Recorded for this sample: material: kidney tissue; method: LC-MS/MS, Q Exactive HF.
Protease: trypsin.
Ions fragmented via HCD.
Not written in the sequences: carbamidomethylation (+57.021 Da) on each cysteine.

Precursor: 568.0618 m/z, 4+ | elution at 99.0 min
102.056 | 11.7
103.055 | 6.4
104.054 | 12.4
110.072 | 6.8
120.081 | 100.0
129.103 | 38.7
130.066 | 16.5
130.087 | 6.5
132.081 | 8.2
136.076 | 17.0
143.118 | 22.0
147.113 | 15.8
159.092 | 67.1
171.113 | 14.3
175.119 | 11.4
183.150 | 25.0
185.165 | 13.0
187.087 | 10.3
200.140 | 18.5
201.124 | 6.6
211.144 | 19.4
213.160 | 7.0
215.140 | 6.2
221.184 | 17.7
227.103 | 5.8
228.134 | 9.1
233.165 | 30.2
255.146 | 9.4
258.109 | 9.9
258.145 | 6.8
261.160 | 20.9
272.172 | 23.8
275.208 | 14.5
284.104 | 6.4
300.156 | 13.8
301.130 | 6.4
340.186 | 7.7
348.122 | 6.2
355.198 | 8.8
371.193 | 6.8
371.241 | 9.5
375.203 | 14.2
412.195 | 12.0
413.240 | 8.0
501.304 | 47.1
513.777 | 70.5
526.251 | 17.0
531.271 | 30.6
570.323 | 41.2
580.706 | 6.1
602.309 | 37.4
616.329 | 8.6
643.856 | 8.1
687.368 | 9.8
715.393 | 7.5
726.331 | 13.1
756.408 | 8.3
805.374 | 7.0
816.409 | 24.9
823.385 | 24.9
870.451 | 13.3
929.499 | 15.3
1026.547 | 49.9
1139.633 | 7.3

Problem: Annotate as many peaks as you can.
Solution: 102.056 -> E immonium, 120.081 -> F immonium, 129.103 -> y1-H2O, 130.087 -> y1-NH3, 143.118 -> internal GL-CO, 147.113 -> y1, 159.092 -> W immonium, 171.113 -> internal GL, 183.150 -> internal LP-CO, 200.140 -> b2, 211.144 -> internal LP, 227.103 -> internal PE, 228.134 -> internal NL, 233.165 -> internal LF-CO, 258.109 -> internal AEG, 258.145 -> internal EK, 261.160 -> internal LF, 275.208 -> y2, 300.156 -> y5-NH3++, 301.130 -> internal WN, 340.186 -> internal PLE, 355.198 -> internal PEK, 371.193 -> internal AEGL, 375.203 -> internal NLF, 501.304 -> y4, 513.777 -> y9++, 526.251 -> internal PLEAD, 570.323 -> b6, 616.329 -> y5, 643.856 -> y11++, 687.368 -> y6, 756.408 -> b7, 816.409 -> y7, 870.451 -> b8, 929.499 -> y8, 1026.547 -> y9, 1139.633 -> y10

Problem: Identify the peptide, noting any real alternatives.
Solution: AKAEGLWNLFLPLEADPEKK
Estimated confidence: very high

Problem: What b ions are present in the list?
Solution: b2, b6, b7 and b8.

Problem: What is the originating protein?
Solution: Acyl-CoA dehydrogenase family member 10 (ACAD10, Q6JQN1), residues 708 to 727.

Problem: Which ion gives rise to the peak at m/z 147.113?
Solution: Ion: y1. m/z: 147.113. Corresponds to the last residue (K), charge 1+.